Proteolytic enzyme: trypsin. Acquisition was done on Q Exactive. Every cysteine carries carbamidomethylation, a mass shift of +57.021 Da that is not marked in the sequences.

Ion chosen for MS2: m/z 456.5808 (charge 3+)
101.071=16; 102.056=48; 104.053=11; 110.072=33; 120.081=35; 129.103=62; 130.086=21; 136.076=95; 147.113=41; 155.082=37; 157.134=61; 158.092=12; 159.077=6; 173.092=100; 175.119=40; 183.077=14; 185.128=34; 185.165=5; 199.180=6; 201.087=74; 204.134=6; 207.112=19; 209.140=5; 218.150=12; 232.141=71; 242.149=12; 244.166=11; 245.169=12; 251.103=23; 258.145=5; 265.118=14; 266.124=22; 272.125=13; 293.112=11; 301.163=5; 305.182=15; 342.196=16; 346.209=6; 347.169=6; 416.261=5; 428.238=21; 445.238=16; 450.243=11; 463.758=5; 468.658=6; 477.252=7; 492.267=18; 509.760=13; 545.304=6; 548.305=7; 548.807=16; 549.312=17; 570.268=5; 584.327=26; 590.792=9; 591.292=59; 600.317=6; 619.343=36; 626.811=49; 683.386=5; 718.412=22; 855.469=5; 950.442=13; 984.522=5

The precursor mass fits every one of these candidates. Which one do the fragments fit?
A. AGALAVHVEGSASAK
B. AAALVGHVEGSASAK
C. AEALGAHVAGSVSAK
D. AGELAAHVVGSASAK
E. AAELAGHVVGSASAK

Answer C: AEALGAHVAGSVSAK. Counting the matched b and y ions gives 4 for A, 3 for B, 14 for C, 8 for D and 10 for E.

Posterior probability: 99%
Assigned peaks: E immonium = 102.056, H immonium = 110.072, y1-H2O = 129.103, y1-NH3 = 130.086, y1 = 147.113, a2 = 173.092, b2-H2O = 183.077, b2 = 201.087, y2 = 218.150, int(ALG) = 242.149, int(VSA) = 258.145, int(GAH) = 266.124, b3 = 272.125, y3 = 305.182, y9^2 = 428.238, y10^2 = 463.758, y11^2 = 492.267, y6 = 548.305, y12^2 = 548.807, y12^2 iso1 = 549.312, y13^2 = 584.327, y7 = 619.343, y8 = 718.412, y9 = 855.469